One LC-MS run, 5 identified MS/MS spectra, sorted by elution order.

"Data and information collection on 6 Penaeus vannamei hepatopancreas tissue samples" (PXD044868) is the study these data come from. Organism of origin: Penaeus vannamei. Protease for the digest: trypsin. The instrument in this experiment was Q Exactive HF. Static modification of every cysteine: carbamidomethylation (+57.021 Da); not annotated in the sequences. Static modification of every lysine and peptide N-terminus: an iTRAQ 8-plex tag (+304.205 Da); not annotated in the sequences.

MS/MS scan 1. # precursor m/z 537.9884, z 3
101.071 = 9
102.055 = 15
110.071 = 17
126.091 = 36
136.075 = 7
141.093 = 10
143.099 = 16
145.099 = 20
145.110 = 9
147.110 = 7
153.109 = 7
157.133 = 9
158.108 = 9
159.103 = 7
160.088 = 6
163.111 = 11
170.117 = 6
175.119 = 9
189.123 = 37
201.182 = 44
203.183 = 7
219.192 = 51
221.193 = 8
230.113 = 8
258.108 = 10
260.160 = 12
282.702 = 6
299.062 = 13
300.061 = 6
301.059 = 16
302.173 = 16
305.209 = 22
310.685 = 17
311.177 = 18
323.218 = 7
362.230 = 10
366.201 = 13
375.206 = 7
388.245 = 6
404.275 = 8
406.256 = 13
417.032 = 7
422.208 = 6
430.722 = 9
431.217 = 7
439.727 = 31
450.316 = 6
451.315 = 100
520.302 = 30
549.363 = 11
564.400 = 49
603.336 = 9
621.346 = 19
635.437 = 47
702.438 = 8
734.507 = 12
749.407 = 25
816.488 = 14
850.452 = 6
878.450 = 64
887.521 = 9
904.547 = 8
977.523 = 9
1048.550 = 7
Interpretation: TNTQEVALK (near certain)
Mods: only the fixed ones
Formula: C56[13C]14H122N18[15N]2O22
Calculated mass: 1610.9453 Da
Matched intensity: 42%
Species: Penaeus vannamei
Stretches of unproven order: none
Peak assignments:
101.071 = 9 [imm Q]
102.055 = 15 [imm E]
110.071 = 17 [unknown]
126.091 = 36 [unknown]
136.075 = 7 [unknown]
141.093 = 10 [unknown]
143.099 = 16 [unknown]
145.099 = 20 [unknown]
145.110 = 9 [unknown]
147.110 = 7 [unknown]
153.109 = 7 [unknown]
157.133 = 9 [unknown]
158.108 = 9 [unknown]
159.103 = 7 [unknown]
160.088 = 6 [unknown]
163.111 = 11 [unknown]
170.117 = 6 [unknown]
175.119 = 9 [unknown]
189.123 = 37 [unknown]
201.182 = 44 [unknown]
203.183 = 7 [unknown]
219.192 = 51 [unknown]
221.193 = 8 [unknown]
230.113 = 8 [unknown]
258.108 = 10 [unknown]
260.160 = 12 [unknown]
282.702 = 6 [y2 2+]
299.062 = 13 [unknown]
300.061 = 6 [unknown]
301.059 = 16 [unknown]
302.173 = 16 [unknown]
305.209 = 22 [cleaved tag]
310.685 = 17 [unknown]
311.177 = 18 [unknown]
323.218 = 7 [unknown]
362.230 = 10 [unknown]
366.201 = 13 [unknown]
375.206 = 7 [unknown]
388.245 = 6 [unknown]
404.275 = 8 [unknown]
406.256 = 13 [b1]
417.032 = 7 [unknown]
422.208 = 6 [unknown]
430.722 = 9 [unknown]
431.217 = 7 [unknown]
439.727 = 31 [unknown]
450.316 = 6 [unknown]
451.315 = 100 [y1]
520.302 = 30 [b2]
549.363 = 11 [unknown]
564.400 = 49 [y2]
603.336 = 9 [b3-H2O]
621.346 = 19 [b3]
635.437 = 47 [y3]
702.438 = 8 [unknown]
734.507 = 12 [y4]
749.407 = 25 [b4]
816.488 = 14 [unknown]
850.452 = 6 [a5]
878.450 = 64 [b5]
887.521 = 9 [unknown]
904.547 = 8 [unknown]
977.523 = 9 [b6]
1048.550 = 7 [b7]

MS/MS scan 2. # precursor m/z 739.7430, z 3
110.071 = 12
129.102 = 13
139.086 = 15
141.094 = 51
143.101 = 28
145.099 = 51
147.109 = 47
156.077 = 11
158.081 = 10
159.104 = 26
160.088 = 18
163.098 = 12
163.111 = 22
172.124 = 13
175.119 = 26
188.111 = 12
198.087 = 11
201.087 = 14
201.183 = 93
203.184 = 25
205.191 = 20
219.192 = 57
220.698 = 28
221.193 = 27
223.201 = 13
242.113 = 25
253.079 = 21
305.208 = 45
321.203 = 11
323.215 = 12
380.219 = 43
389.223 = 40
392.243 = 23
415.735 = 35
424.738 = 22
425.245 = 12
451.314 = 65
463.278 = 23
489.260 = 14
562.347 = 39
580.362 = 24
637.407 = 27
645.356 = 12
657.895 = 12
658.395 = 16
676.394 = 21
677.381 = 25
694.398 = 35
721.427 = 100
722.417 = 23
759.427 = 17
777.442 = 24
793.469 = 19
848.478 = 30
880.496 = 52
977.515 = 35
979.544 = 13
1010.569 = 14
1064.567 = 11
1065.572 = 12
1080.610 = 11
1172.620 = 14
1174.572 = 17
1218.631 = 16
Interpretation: SAVNTAESATVSVNEK with an M+2 precursor (near certain)
Mods: only the fixed ones
Formula: C79[13C]14H159N25[15N]2O34
Calculated mass: 2214.1953 Da
Matched intensity: 29%
Species: Penaeus vannamei
Stretches of unproven order: T10-V11
Peak assignments:
110.071 = 12 [unknown]
129.102 = 13 [unknown]
139.086 = 15 [unknown]
141.094 = 51 [unknown]
143.101 = 28 [unknown]
145.099 = 51 [unknown]
147.109 = 47 [unknown]
156.077 = 11 [unknown]
158.081 = 10 [unknown]
159.104 = 26 [unknown]
160.088 = 18 [unknown]
163.098 = 12 [unknown]
163.111 = 22 [unknown]
172.124 = 13 [unknown]
175.119 = 26 [unknown]
188.111 = 12 [unknown]
198.087 = 11 [unknown]
201.087 = 14 [unknown]
201.183 = 93 [unknown]
203.184 = 25 [unknown]
205.191 = 20 [unknown]
219.192 = 57 [unknown]
220.698 = 28 [unknown]
221.193 = 27 [unknown]
223.201 = 13 [unknown]
242.113 = 25 [unknown]
253.079 = 21 [unknown]
305.208 = 45 [unknown]
321.203 = 11 [unknown]
323.215 = 12 [unknown]
380.219 = 43 [unknown]
389.223 = 40 [unknown]
392.243 = 23 [b1]
415.735 = 35 [unknown]
424.738 = 22 [unknown]
425.245 = 12 [unknown]
451.314 = 65 [y1]
463.278 = 23 [b2]
489.260 = 14 [unknown]
562.347 = 39 [b3]
580.362 = 24 [y2]
637.407 = 27 [unknown]
645.356 = 12 [unknown]
657.895 = 12 [unknown]
658.395 = 16 [unknown]
676.394 = 21 [b4]
677.381 = 25 [y3-NH3]
694.398 = 35 [y3]
721.427 = 100 [unknown]
722.417 = 23 [unknown]
759.427 = 17 [b5-H2O]
777.442 = 24 [b5]
793.469 = 19 [y4]
848.478 = 30 [b6]
880.496 = 52 [y5]
977.515 = 35 [b7]
979.544 = 13 [unknown]
1010.569 = 14 [unknown]
1064.567 = 11 [b8]
1065.572 = 12 [b8 isotope]
1080.610 = 11 [y7]
1172.620 = 14 [unknown]
1174.572 = 17 [unknown]
1218.631 = 16 [b10-H2O]

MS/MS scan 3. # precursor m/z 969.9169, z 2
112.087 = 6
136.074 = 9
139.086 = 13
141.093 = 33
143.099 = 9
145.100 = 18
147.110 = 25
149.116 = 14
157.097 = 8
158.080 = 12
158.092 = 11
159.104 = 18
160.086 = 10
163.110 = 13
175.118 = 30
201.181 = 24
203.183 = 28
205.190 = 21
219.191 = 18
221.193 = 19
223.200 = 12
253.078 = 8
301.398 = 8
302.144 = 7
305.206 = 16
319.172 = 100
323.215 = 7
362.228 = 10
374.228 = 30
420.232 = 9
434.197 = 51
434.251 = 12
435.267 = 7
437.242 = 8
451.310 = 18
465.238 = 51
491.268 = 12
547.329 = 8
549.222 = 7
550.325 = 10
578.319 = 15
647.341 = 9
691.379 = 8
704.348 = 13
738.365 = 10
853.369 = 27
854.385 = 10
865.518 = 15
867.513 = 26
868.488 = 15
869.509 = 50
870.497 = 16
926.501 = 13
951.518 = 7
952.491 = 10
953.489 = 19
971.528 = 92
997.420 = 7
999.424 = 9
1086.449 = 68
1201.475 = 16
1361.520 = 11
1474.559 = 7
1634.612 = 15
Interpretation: CICN[+0.9840]SGYMVDDSGR (near certain)
Mods: deamidation on N4
Formula: C70[13C]7H123N22[15N]O29S3
Calculated mass: 1937.8224 Da
Matched intensity: 37%
Species: Penaeus vannamei
Stretches of unproven order: Y7-V9, S12-G13
Peak assignments:
112.087 = 6 [imm R-NH3]
136.074 = 9 [imm Y]
139.086 = 13 [unknown]
141.093 = 33 [unknown]
143.099 = 9 [unknown]
145.100 = 18 [unknown]
147.110 = 25 [unknown]
149.116 = 14 [unknown]
157.097 = 8 [unknown]
158.080 = 12 [unknown]
158.092 = 11 [y1-NH3]
159.104 = 18 [unknown]
160.086 = 10 [unknown]
163.110 = 13 [unknown]
175.118 = 30 [y1]
201.181 = 24 [unknown]
203.183 = 28 [unknown]
205.190 = 21 [unknown]
219.191 = 18 [unknown]
221.193 = 19 [unknown]
223.200 = 12 [unknown]
253.078 = 8 [unknown]
301.398 = 8 [unknown]
302.144 = 7 [y3-NH3]
305.206 = 16 [unknown]
319.172 = 100 [y3]
323.215 = 7 [unknown]
362.228 = 10 [unknown]
374.228 = 30 [unknown]
420.232 = 9 [unknown]
434.197 = 51 [y4]
434.251 = 12 [unknown]
435.267 = 7 [unknown]
437.242 = 8 [a1]
451.310 = 18 [unknown]
465.238 = 51 [b1]
491.268 = 12 [unknown]
547.329 = 8 [unknown]
549.222 = 7 [y5]
550.325 = 10 [a2]
578.319 = 15 [b2]
647.341 = 9 [unknown]
691.379 = 8 [unknown]
704.348 = 13 [unknown]
738.365 = 10 [b3]
853.369 = 27 [b4]
854.385 = 10 [unknown]
865.518 = 15 [unknown]
867.513 = 26 [unknown]
868.488 = 15 [unknown]
869.509 = 50 [unknown]
870.497 = 16 [unknown]
926.501 = 13 [unknown]
951.518 = 7 [unknown]
952.491 = 10 [unknown]
953.489 = 19 [unknown]
971.528 = 92 [unknown]
997.420 = 7 [b6]
999.424 = 9 [y9]
1086.449 = 68 [y10]
1201.475 = 16 [y11]
1361.520 = 11 [y12]
1474.559 = 7 [unknown]
1634.612 = 15 [unknown]

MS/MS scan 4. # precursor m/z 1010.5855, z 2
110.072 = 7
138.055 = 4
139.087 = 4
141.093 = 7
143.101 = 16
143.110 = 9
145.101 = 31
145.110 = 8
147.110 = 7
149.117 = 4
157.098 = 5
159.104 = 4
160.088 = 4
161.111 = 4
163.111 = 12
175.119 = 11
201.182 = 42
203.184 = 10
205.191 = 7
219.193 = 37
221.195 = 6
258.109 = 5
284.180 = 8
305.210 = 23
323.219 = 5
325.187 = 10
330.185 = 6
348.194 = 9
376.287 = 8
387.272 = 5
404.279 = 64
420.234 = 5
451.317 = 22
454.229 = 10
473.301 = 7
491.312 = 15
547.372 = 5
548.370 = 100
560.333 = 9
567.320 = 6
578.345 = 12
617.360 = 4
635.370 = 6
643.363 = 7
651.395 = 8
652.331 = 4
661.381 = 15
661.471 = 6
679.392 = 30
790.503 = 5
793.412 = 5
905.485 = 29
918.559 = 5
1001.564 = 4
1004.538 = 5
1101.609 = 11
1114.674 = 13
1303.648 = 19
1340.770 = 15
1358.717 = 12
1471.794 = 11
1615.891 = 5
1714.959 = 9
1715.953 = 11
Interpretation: VSSTPEPVQELPK with an M+1 precursor (near certain)
Mods: only the fixed ones
Formula: C76[13C]14H151N21[15N]2O28
Calculated mass: 2018.1509 Da
Matched intensity: 55%
Species: Penaeus vannamei
Stretches of unproven order: P5-E6, P7-V8
Peak assignments:
110.072 = 7 [unknown]
138.055 = 4 [unknown]
139.087 = 4 [unknown]
141.093 = 7 [unknown]
143.101 = 16 [unknown]
143.110 = 9 [unknown]
145.101 = 31 [unknown]
145.110 = 8 [unknown]
147.110 = 7 [unknown]
149.117 = 4 [unknown]
157.098 = 5 [unknown]
159.104 = 4 [unknown]
160.088 = 4 [unknown]
161.111 = 4 [unknown]
163.111 = 12 [unknown]
175.119 = 11 [unknown]
201.182 = 42 [unknown]
203.184 = 10 [unknown]
205.191 = 7 [unknown]
219.193 = 37 [unknown]
221.195 = 6 [unknown]
258.109 = 5 [int QE]
284.180 = 8 [unknown]
305.210 = 23 [cleaved tag]
323.219 = 5 [unknown]
325.187 = 10 [int PVQ]
330.185 = 6 [unknown]
348.194 = 9 [unknown]
376.287 = 8 [a1]
387.272 = 5 [unknown]
404.279 = 64 [b1]
420.234 = 5 [unknown]
451.317 = 22 [y1]
454.229 = 10 [int EPVQ]
473.301 = 7 [b2-H2O]
491.312 = 15 [b2]
547.372 = 5 [unknown]
548.370 = 100 [y2]
560.333 = 9 [b3-H2O]
567.320 = 6 [unknown]
578.345 = 12 [b3]
617.360 = 4 [unknown]
635.370 = 6 [unknown]
643.363 = 7 [unknown]
651.395 = 8 [a4]
652.331 = 4 [unknown]
661.381 = 15 [b4-H2O]
661.471 = 6 [unknown]
679.392 = 30 [b4]
790.503 = 5 [y4]
793.412 = 5 [unknown]
905.485 = 29 [b6]
918.559 = 5 [y5]
1001.564 = 4 [p-NH3 2+]
1004.538 = 5 [unknown]
1101.609 = 11 [b8]
1114.674 = 13 [y7]
1303.648 = 19 [unknown]
1340.770 = 15 [y9]
1358.717 = 12 [b10]
1471.794 = 11 [b11]
1615.891 = 5 [y12]
1714.959 = 9 [unknown]
1715.953 = 11 [unknown]

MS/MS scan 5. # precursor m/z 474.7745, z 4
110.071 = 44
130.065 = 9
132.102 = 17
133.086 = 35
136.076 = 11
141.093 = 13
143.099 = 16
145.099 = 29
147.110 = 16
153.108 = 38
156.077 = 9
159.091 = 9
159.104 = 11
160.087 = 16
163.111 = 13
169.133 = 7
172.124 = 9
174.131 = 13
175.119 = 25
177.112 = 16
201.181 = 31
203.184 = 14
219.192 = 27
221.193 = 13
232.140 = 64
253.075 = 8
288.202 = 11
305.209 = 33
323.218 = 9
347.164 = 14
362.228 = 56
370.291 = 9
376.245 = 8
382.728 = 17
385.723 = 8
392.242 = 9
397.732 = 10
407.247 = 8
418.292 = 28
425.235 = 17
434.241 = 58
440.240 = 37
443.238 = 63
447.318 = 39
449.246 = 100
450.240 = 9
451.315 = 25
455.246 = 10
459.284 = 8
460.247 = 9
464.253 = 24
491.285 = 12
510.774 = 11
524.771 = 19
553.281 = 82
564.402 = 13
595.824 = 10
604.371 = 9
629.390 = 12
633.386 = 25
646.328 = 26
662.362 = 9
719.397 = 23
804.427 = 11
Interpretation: SIQHDYGINKL (near certain)
Mods: only the fixed ones
Formula: C71[13C]14H138N22[15N]2O24
Calculated mass: 1895.0726 Da
Matched intensity: 21%
Species: Penaeus vannamei
Stretches of unproven order: I2-Q3, I8-N9
Peak assignments:
110.071 = 44 [imm H]
130.065 = 9 [unknown]
132.102 = 17 [y1]
133.086 = 35 [unknown]
136.076 = 11 [imm Y]
141.093 = 13 [unknown]
143.099 = 16 [unknown]
145.099 = 29 [unknown]
147.110 = 16 [unknown]
153.108 = 38 [unknown]
156.077 = 9 [unknown]
159.091 = 9 [unknown]
159.104 = 11 [unknown]
160.087 = 16 [unknown]
163.111 = 13 [unknown]
169.133 = 7 [unknown]
172.124 = 9 [unknown]
174.131 = 13 [unknown]
175.119 = 25 [unknown]
177.112 = 16 [unknown]
201.181 = 31 [unknown]
203.184 = 14 [unknown]
219.192 = 27 [unknown]
221.193 = 13 [unknown]
232.140 = 64 [unknown]
253.075 = 8 [unknown]
288.202 = 11 [unknown]
305.209 = 33 [unknown]
323.218 = 9 [unknown]
347.164 = 14 [unknown]
362.228 = 56 [unknown]
370.291 = 9 [unknown]
376.245 = 8 [unknown]
382.728 = 17 [unknown]
385.723 = 8 [b4 2+]
392.242 = 9 [b1]
397.732 = 10 [unknown]
407.247 = 8 [unknown]
418.292 = 28 [unknown]
425.235 = 17 [unknown]
434.241 = 58 [unknown]
440.240 = 37 [unknown]
443.238 = 63 [b5 2+]
447.318 = 39 [unknown]
449.246 = 100 [unknown]
450.240 = 9 [unknown]
451.315 = 25 [unknown]
455.246 = 10 [unknown]
459.284 = 8 [unknown]
460.247 = 9 [unknown]
464.253 = 24 [unknown]
491.285 = 12 [unknown]
510.774 = 11 [unknown]
524.771 = 19 [b6 2+]
553.281 = 82 [b7 2+]
564.402 = 13 [y2]
595.824 = 10 [unknown]
604.371 = 9 [unknown]
629.390 = 12 [unknown]
633.386 = 25 [b3]
646.328 = 26 [unknown]
662.362 = 9 [unknown]
719.397 = 23 [unknown]
804.427 = 11 [unknown]